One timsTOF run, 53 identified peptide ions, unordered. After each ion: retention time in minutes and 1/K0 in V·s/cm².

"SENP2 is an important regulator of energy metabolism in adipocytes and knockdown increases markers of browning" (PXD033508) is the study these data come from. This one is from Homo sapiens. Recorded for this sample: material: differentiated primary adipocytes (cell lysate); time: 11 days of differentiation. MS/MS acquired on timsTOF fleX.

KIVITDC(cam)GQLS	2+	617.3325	21.5	0.906
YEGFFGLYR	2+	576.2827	54.7	0.872
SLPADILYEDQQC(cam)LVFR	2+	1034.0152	65.3	1.151
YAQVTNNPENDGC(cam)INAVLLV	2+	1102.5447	62.5	1.198
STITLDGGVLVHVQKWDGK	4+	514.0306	42.6	0.836
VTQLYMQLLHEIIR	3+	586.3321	78.2	0.846
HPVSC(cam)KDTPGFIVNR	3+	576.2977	12.6	0.835
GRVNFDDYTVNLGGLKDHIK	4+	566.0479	39.5	0.794
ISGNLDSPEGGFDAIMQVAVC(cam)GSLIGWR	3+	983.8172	80.6	1.117
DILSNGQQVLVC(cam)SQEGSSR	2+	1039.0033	37.9	1.141
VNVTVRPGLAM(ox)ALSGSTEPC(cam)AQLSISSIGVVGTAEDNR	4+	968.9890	57.1	1.112
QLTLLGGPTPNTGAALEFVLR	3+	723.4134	78.7	0.982
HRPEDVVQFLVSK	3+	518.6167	40.5	0.764
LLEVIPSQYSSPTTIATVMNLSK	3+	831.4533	73.9	0.943
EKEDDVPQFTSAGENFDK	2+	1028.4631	27.2	1.115
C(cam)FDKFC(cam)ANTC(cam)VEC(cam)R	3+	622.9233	18.9	0.852
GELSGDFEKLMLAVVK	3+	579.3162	78.8	0.817
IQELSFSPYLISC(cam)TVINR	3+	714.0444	70.6	0.941
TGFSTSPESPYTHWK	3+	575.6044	26.9	0.805
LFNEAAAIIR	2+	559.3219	40.1	0.857
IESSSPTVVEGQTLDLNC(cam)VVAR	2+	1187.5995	44.4	1.230
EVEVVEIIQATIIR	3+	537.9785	80.0	0.827
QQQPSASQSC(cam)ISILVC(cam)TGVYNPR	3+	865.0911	51.0	1.066
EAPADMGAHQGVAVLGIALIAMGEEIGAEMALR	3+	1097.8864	81.7	1.072
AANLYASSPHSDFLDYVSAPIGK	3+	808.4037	53.3	0.915
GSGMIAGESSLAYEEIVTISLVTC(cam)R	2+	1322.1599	79.9	1.324
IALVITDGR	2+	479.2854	29.0	0.806
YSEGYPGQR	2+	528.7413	6.4	0.820
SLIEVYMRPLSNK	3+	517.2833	45.0	0.788
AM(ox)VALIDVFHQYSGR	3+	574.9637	53.6	0.871
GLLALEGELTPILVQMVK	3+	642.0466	80.6	0.927
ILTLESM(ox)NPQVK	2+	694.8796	23.2	0.953
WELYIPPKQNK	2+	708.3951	31.1	1.007
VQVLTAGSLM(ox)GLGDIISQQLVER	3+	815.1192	79.5	1.044
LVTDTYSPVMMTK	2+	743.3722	33.2	0.987
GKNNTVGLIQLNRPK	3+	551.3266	17.1	0.839
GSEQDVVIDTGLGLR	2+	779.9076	43.1	0.995
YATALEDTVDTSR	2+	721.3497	21.4	0.968
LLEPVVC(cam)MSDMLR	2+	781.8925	66.1	1.058
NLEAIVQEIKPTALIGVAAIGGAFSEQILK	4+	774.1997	80.5	1.059
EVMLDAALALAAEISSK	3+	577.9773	80.4	0.879
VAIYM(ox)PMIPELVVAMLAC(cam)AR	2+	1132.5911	81.1	1.245
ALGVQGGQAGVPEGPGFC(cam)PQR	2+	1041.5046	30.0	1.139
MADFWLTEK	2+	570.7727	47.1	0.855
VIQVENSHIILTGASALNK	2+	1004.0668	37.6	1.190
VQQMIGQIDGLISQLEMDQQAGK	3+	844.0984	79.6	1.026
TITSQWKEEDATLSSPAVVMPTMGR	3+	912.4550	47.7	0.947
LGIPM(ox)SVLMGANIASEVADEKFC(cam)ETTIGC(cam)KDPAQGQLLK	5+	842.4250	77.2	0.979
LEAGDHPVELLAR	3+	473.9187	25.4	0.794
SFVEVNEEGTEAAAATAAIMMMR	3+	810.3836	79.2	1.068
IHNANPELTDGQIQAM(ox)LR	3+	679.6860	25.8	0.885
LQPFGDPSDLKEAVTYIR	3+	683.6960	53.9	0.907
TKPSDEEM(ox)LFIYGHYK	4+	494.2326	31.2	0.753